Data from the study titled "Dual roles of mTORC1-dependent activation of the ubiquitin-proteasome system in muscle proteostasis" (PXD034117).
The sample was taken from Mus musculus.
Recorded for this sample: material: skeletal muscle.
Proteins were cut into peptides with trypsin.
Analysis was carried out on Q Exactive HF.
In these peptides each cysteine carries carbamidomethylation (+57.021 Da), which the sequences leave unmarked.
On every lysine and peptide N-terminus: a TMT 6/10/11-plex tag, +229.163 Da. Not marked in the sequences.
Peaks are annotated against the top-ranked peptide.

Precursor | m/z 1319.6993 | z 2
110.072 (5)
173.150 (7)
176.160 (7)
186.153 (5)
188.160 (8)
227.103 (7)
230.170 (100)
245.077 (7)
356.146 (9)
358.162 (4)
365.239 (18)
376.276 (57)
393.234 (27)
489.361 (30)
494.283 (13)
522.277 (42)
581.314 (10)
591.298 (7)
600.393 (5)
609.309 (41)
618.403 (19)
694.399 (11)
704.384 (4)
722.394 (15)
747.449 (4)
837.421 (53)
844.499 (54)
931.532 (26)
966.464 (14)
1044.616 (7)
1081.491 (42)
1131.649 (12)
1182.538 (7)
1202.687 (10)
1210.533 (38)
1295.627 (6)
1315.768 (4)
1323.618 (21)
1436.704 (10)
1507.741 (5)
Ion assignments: 376.276 -> y1+ +K | 489.361 -> y2+ +L | 618.403 -> y3+ +E | 747.449 -> y4+ +E | 844.499 -> y5+ +P | 931.532 -> y6+ +S | 1044.616 -> y7+ +L | 1131.649 -> y8+ +S | 1202.687 -> y9+ +A | 1315.768 -> y10+ +L | 393.234 -> b1+ +Y | 522.277 -> b2+ +E | 609.309 -> b3+ +S | 722.394 -> b4+ +I | 837.421 -> b5+ +D | 966.464 -> b6+ +E | 1081.491 -> b7+ +D | 1210.533 -> b8+ +E | 1323.618 -> b9+ +L | 1436.704 -> b10+ +L | 1507.741 -> b11+ +A | 600.393 -> y3-H2O+ | 591.298 -> b3-H2O+ | 704.384 -> b4-H2O+ | 365.239 -> a1+ | 494.283 -> a2+ | 581.314 -> a3+ | 694.399 -> a4+ | 1182.538 -> a8+ | 1295.627 -> a9+ | 227.103 -> int PE | 245.077 -> int DE | 356.146 -> int PEE | 358.162 -> int IDE | 230.170 -> intact tag
Plausible peptides:
1. YESIDEDELLASLSPEELK, probability 99%
Chemical formula: C111[13C]8H190N22[15N]2O42 | Theoretical neutral mass: 2637.3679 Da | Error: +6.1 ppm | Intensity explained: 96% | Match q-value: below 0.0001 | Observed mass: 2637.384 Da